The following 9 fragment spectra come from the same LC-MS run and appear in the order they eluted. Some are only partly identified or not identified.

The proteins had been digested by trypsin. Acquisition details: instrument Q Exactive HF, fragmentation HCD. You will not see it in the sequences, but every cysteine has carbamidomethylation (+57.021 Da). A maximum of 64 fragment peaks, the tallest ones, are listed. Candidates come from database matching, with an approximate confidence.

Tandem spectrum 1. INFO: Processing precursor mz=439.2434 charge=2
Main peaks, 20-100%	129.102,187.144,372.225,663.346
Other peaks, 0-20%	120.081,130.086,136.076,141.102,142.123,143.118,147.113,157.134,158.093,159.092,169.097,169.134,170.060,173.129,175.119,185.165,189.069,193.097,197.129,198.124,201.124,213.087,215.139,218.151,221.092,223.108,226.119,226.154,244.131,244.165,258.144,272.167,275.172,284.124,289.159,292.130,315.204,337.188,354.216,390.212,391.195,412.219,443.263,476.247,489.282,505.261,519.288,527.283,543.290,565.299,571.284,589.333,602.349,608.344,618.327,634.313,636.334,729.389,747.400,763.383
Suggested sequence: TIGYAPQK
Confidence in the match: likely, 80%
Not ruled out: none in contention
Identified fragments:
| m/z | ion |
|---|---|
| 187.14 | a2 |
| 129.10 | y1-H2O |
| 372.23 | y3 |
| 663.35 | y6 |
| 226.12 | internal PQ |
| 147.11 | y1 |
| 244.17 | a3 |
| 136.08 | Y immonium |
| 215.14 | b2 |
| 130.09 | y1-NH3 |
| 443.26 | y4 |
| 258.14 | y2-NH3 |
| 197.13 | b2-H2O |
| 221.09 | internal GY |
| 292.13 | internal GYA |
| 275.17 | y2 |
| 169.10 | internal AP |
| 198.12 | internal PQ-CO |
| 141.10 | internal AP-CO |
| 193.10 | internal GY-CO |
| 354.22 | y3-H2O |

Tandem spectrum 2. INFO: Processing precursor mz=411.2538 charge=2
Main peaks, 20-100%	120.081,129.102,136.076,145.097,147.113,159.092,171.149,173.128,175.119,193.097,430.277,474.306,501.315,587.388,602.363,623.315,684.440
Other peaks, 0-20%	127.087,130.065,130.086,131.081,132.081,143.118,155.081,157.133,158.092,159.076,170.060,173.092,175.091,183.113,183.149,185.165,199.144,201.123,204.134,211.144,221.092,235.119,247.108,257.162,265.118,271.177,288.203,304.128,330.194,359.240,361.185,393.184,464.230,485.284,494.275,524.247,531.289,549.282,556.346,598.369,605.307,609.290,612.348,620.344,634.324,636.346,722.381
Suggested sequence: HPLSIVR
Confidence in the match: likely, 80%
Not ruled out: none in contention
Identified fragments:
| m/z | ion |
|---|---|
| 175.12 | y1 |
| 684.44 | y6 |
| 474.31 | y4 |
| 587.39 | y5 |
| 158.09 | y1-NH3 |
| 235.12 | b2 |
| 330.19 | b3-H2O |
| 257.16 | y2-NH3 |

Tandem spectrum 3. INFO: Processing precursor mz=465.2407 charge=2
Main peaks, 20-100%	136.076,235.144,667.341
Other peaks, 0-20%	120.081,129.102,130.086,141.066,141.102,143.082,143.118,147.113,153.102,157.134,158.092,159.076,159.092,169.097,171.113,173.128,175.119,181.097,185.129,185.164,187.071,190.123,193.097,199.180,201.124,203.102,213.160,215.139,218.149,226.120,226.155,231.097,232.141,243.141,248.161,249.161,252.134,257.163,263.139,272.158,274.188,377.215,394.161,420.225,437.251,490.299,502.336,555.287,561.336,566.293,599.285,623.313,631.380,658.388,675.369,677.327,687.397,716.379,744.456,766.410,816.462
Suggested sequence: YVTEYVR
Confidence in the match: near certain, 98%
Not ruled out: none in contention
PTMs: none
Calculated monoisotopic mass: 928.4654 Da
Share of listed intensity explained: 55%
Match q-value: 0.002
Residues the ladder does not order: none
Identified fragments:
| m/z | ion |
|---|---|
| 136.08 | Y immonium |
| 235.14 | a2 |
| 667.34 | y5 |
| 175.12 | y1 |
| 263.14 | b2 |
| 437.25 | y3 |
| 766.41 | y6 |
| 566.29 | y4 |
| 231.10 | internal TE |
| 158.09 | y1-NH3 |
| 394.16 | internal TEY |
| 257.16 | y2-NH3 |
| 203.10 | internal TE-CO |
| 420.23 | y3-NH3 |
| 173.13 | internal VT-CO |
| 274.19 | y2 |
| 201.12 | internal VT |

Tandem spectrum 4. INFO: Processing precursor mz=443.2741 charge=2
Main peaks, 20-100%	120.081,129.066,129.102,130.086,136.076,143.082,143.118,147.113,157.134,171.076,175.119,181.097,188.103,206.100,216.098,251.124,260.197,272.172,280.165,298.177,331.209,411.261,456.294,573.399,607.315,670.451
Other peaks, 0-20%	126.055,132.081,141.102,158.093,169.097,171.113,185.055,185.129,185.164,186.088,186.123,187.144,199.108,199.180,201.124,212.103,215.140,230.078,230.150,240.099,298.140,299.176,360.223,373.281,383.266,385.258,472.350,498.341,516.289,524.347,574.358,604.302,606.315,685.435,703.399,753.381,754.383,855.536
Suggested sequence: NTPTVIIK
Confidence in the match: very likely, 95%
Not ruled out: none in contention
PTMs: none
Calculated monoisotopic mass: 884.5331 Da
Share of listed intensity explained: 34%
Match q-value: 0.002
Residues the ladder does not order: N1-T2
Identified fragments:
| m/z | ion |
|---|---|
| 129.10 | y1-H2O |
| 188.10 | a2 |
| 147.11 | y1 |
| 670.45 | y6 |
| 298.18 | internal PTV |
| 130.09 | y1-NH3 |
| 411.26 | internal PTVI |
| 216.10 | b2 |
| 280.17 | internal PTV-H2O |
| 260.20 | y2 |
| 573.40 | y5 |
| 373.28 | y3 |
| 472.35 | y4 |
| 524.35 | internal PTVII |

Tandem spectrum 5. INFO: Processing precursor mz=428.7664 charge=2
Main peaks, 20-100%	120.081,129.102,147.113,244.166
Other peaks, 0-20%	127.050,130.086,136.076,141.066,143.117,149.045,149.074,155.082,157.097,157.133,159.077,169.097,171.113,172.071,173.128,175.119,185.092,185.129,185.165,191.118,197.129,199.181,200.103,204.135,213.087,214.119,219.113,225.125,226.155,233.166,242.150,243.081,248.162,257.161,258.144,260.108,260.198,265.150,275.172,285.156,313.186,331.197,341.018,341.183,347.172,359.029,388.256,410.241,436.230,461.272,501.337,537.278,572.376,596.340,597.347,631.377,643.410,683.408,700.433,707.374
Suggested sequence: GVQAILQK
Confidence in the match: very likely, 90%
Not ruled out: none in contention
PTMs: none
Calculated monoisotopic mass: 855.5178 Da
Share of listed intensity explained: 49%
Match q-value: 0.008
Residues the ladder does not order: G1-V2
Identified fragments:
| m/z | ion |
|---|---|
| 129.10 | a2 |
| 147.11 | y1 |
| 157.10 | b2 |
| 130.09 | y1-NH3 |
| 242.15 | internal LQ |
| 388.26 | y3 |
| 258.14 | y2-NH3 |
| 313.19 | internal QAI |
| 572.38 | y5 |
| 275.17 | y2 |
| 157.13 | internal AI-CO |
| 257.16 | a3 |
| 200.10 | internal QA |
| 683.41 | y6-NH3 |
| 185.13 | internal AI |
| 285.16 | b3 |
| 700.43 | y6 |
| 501.34 | y4 |

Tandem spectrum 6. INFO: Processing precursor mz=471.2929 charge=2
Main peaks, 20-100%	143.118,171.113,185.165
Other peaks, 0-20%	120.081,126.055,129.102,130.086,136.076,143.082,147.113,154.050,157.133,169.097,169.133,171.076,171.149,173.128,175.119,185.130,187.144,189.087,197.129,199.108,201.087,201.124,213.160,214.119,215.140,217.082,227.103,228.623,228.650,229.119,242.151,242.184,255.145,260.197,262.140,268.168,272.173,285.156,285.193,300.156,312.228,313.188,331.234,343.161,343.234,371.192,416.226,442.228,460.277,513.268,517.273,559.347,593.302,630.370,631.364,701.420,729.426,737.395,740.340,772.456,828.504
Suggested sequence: IVVITGSPR
Confidence in the match: toss-up, 45%
Not ruled out: IVVLTGSPR - toss-up, 45%
Identified fragments for the first candidate:
| m/z | ion |
|---|---|
| 185.17 | a2 |
| 213.16 | b2 |
| 729.43 | y7 |
| 517.27 | y5 |
| 175.12 | y1 |
| 255.15 | y2-NH3 |
| 416.23 | y4 |
| 312.23 | b3 |
| 272.17 | y2 |

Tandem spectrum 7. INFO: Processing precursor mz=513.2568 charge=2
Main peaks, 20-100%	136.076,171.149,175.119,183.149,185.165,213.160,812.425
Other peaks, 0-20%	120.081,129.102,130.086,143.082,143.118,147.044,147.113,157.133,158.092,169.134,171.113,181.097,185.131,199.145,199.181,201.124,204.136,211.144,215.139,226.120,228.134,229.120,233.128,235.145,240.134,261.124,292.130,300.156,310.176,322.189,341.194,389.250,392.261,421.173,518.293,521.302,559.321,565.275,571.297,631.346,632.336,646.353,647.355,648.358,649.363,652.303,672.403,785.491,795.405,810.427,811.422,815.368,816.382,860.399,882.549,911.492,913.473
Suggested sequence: IPYSGGEFR
Confidence in the match: likely, 75%
Not ruled out: none in contention
Identified fragments:
| m/z | ion |
|---|---|
| 136.08 | Y immonium |
| 183.15 | a2 |
| 175.12 | y1 |
| 120.08 | F immonium |
| 652.30 | y6 |
| 211.14 | b2 |
| 815.37 | y7 |
| 158.09 | y1-NH3 |
| 322.19 | y2 |
| 565.28 | y5 |

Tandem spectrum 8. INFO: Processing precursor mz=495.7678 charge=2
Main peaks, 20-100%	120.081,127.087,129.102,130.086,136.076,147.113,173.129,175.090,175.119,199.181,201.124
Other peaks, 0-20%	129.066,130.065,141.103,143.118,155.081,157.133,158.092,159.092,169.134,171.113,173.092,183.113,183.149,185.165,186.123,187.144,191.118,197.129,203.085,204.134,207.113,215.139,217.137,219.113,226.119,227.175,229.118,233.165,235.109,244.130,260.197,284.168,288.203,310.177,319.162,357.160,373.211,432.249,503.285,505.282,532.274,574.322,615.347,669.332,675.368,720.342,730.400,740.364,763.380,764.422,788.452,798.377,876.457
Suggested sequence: AMITAALDGK
Confidence in the match: near certain, 99%
Not ruled out: none in contention
PTMs: none
Calculated monoisotopic mass: 989.5216 Da
Share of listed intensity explained: 32%
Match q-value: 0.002
Residues the ladder does not order: A1-M2
Identified fragments:
| m/z | ion |
|---|---|
| 129.10 | y1-H2O |
| 147.11 | y1 |
| 175.09 | a2 |
| 130.09 | y1-NH3 |
| 675.37 | y7 |
| 203.09 | b2 |
| 204.13 | y2 |
| 574.32 | y6 |
| 319.16 | y3 |
| 226.12 | internal TAA-H2O |
| 788.45 | y8 |
| 244.13 | internal TAA |
| 503.29 | y5 |
| 432.25 | y4 |
| 186.12 | y2-H2O |

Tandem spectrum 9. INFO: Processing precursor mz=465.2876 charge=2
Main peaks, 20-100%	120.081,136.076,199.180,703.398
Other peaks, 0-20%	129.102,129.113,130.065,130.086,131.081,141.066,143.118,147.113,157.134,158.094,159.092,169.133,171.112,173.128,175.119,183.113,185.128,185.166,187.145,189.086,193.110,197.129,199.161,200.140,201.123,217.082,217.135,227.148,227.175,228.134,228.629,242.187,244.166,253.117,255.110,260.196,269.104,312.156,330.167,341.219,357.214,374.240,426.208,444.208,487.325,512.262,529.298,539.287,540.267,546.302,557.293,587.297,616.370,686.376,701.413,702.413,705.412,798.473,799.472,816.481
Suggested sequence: ILSELNLK
Confidence in the match: near certain, 99%
Not ruled out: none in contention
PTMs: none
Calculated monoisotopic mass: 928.5593 Da
Share of listed intensity explained: 72%
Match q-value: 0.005
Residues the ladder does not order: none
Identified fragments:
| m/z | ion |
|---|---|
| 199.18 | a2 |
| 703.40 | y6 |
| 227.18 | b2 |
| 129.10 | y1-H2O |
| 217.08 | internal SE |
| 147.11 | y1 |
| 816.48 | y7 |
| 374.24 | y3 |
| 444.21 | internal SELN |
| 330.17 | internal LSE |
| 228.13 | internal LN |
| 260.20 | y2 |
| 487.33 | y4 |
| 130.09 | y1-NH3 |
| 200.14 | internal LN-CO |
| 189.09 | internal SE-CO |
| 201.12 | internal LS |
| 357.21 | y3-NH3 |
| 616.37 | y5 |
| 312.16 | internal LSE-H2O |
| 183.11 | internal LS-H2O |
| 173.13 | internal LS-CO |
| 341.22 | internal LNL |
| 686.38 | y6-NH3 |
| 244.17 | y4²⁺ |
| 242.19 | y2-H2O |
| 798.47 | y7-H2O |